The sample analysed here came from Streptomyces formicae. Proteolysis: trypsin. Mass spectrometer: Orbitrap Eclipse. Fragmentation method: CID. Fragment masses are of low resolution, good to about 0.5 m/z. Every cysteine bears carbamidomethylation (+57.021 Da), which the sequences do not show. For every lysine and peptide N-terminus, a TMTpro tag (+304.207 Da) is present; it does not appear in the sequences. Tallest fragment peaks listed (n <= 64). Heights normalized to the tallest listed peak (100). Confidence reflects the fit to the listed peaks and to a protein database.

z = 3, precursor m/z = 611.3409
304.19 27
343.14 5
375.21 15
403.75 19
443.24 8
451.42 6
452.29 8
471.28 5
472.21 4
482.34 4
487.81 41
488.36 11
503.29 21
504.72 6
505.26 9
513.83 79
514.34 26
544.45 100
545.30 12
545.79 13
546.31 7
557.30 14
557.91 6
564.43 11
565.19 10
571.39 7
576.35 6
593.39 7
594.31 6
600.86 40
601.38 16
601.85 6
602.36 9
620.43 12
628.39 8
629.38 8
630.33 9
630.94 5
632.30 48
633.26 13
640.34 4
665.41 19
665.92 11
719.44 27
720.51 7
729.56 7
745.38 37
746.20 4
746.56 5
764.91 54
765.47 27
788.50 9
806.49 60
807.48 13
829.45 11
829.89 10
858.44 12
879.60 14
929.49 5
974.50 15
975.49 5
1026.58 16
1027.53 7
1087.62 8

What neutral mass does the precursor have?
Computed: 1831.001 Da. Method: (m/z − 1.00728) × 3.

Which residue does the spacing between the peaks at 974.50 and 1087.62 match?
Spacing 113.12 -> leucine or isoleucine (L/I), residue mass 113.08.

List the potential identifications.
SLDVSPALLEQAER [very high, 99%]

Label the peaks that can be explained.
- y2, 304.19
- y3, 375.21
- y4, 503.29
- y5, 632.30
- y6, 745.38
- y7, 858.44
- y8, 929.49
- y9, 1026.58
- y9²⁺, 513.83
- y10²⁺, 557.30
- b3, 620.43
- b4, 719.44
- b5, 806.49
- b7, 974.50
- b7²⁺, 487.81
- b8, 1087.62
- b8²⁺, 544.45
- b9²⁺, 600.86
- b10²⁺, 665.41
- b11²⁺, 729.56
- b12²⁺, 764.91
- b13²⁺, 829.45
- b5-H2O, 788.50
- y5 isotope, 633.26
- y6 isotope, 746.20
- b5 isotope, 807.48
- b7 isotope, 975.49
- y9 isotope, 1027.53

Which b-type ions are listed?
b3, b4, b5, b7, b8, b9, b10, b11, b12 and b13.

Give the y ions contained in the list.
y2, y3, y4, y5, y6, y7, y8, y9 and y10.

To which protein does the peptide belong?
Uncharacterized protein (KY5_5506, A0A291QGB0), residues 2 to 15.

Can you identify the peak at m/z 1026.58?
Ion y9 is the peak at m/z 1026.58: the last 9 residues (PALLEQAER), charge 1+.